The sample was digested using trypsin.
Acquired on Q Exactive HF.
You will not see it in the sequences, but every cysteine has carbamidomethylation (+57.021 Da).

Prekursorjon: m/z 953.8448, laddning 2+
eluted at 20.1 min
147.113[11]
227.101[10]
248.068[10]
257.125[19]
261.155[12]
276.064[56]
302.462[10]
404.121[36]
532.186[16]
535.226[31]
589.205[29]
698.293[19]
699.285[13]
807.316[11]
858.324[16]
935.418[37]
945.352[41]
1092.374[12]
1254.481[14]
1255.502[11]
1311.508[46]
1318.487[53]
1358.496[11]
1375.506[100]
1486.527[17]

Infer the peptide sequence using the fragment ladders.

The precursor at m/z 953.8448, charge 2+, has a neutral mass of 1905.675 Da.

y ions: C-terminus first, starting mass water plus a proton (19.018):
y1 147.113: +128.095 = K
y2 261.155: +114.042 = N
y4 535.226: +274.071 = tentatively C(+57.02) + N, order unknown
y5 698.293: +163.067 = Y
y6 858.324: +160.031 = C(+57.02)
y7 945.352: +87.028 = S
y8 1092.374: +147.022 = M(+15.99)
y10 1318.487: +226.113 = tentatively E + P, order unknown
y11 1375.506: +57.019 = G
Subtract the last y ion from the whole peptide (MH+): 531.18 = an unassigned stretch

In the b series, reading runs from the N-terminus and begins at a proton (1.007):
b2 276.064: +275.057 = tentatively C(+57.02) + D, order unknown
b3 404.121: +128.057 = Q
b4 532.186: +128.065 = Q
b5 589.205: +57.019 = G

These steps get as far as [275.057 Da]QQG[226.113 Da]M(+15.99)SCY[274.071 Da]NK, leaving the gaps open.

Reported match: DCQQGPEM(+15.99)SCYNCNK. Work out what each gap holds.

The gap of 275.057 is DC(+57.02), calculated 275.058.
The gap of 226.113 is PE, calculated 226.095.
The gap of 274.071 is NC(+57.02), calculated 274.074.
Calculated mass 1905.675 Da; observed 1905.675 Da.

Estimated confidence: 99%
Fragment ions: {"147.113": "y1 +K", "261.155": "y2 +N", "535.226": "y4 +NC", "698.293": "y5 +Y", "858.324": "y6 +C", "945.352": "y7 +S", "1092.374": "y8 +M(+15.99)", "1318.487": "y10 +PE", "1375.506": "y11 +G", "276.064": "b2 +DC", "404.121": "b3 +Q", "532.186": "b4 +Q", "589.205": "b5 +G", "1486.527": "b12", "1254.481": "y10-CH4SO", "1311.508": "y11-CH4SO", "1358.496": "y11-NH3", "807.316": "y13-H2O^2", "248.068": "a2", "227.101": "int. PE", "257.125": "int. QQ"}